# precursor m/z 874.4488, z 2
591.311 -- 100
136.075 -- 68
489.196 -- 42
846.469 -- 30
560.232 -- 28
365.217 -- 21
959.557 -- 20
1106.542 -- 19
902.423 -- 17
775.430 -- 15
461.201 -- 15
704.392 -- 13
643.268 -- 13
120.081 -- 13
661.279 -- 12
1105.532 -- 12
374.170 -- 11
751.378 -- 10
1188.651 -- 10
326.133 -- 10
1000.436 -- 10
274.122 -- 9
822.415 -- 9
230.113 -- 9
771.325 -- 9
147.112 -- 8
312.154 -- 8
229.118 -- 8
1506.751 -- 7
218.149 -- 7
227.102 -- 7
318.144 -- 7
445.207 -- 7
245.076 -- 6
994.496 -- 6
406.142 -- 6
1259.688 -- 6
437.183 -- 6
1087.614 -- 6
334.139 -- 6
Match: [Gln->pyro-Glu]-QDVYATQLAAIPEFAK
Match confidence: almost certain
Modifications: cyclisation to pyroglutamate on the N-terminus | Chemical formula: C81H122N18O25 | Calculated monoisotopic mass: 1746.8829 Da | Intensity explained: 79% | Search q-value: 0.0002 | Observed mass: 1746.883 Da | Residues the ladder does not order: Q1-V3, P12-E13
Labelled peaks:
mz,ion
120.081,immonium F
136.075,immonium Y
147.112,y1
218.149,y2
227.102,int PE
230.113,int TQ
326.133,b3
365.217,y3
374.170,int PEF
445.207,int PEFA
461.201,a4
489.196,b4
560.232,b5
591.311,y5
643.268,b6-H2O
661.279,b6
704.392,y6
771.325,b7-H2O
775.430,y7
846.469,y8
902.423,b8
959.557,y9
1087.614,y10
1188.651,y11
1259.688,y12

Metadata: Sample source (organism): Actinia fragacea. Recorded for this sample: material: nematocysts; extract: SDT buffer protein extract, trypsin digest. The enzyme used for digestion was trypsin. Instrument of acquisition: Q Exactive HF.